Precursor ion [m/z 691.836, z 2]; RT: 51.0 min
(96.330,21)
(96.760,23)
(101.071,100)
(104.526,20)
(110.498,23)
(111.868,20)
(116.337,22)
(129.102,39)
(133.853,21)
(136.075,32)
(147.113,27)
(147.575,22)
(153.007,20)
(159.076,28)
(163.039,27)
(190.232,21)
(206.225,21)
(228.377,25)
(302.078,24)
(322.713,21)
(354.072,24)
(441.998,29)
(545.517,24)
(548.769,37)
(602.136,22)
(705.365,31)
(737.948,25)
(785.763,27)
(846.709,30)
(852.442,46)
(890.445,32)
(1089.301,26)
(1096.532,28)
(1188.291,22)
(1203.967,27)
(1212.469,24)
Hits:
- TGQPM(+15.99)INIYSDK (probable)
Modified residues: oxidation on M5; Backbone bonds with an ion: 4 of 11; Source protein: TAF15 RNA polymerase II, TATA box binding protein (TBP)-associated factor (taf15, A0A671WAD5); Neutral mass: 1381.657 Da
Fragment assignments:
ion	m/z
y_1 +K	147.113
y_7	852.442
y_9 +PM(+15.99)	1096.532
y_9++	548.769
b_2 +TG	159.076
y_1-H2O	129.102
immonium Q	101.071
immonium Y	136.075

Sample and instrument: The sample under study is from Sparus aurata. Digested with trypsin. Spectra from Q Exactive.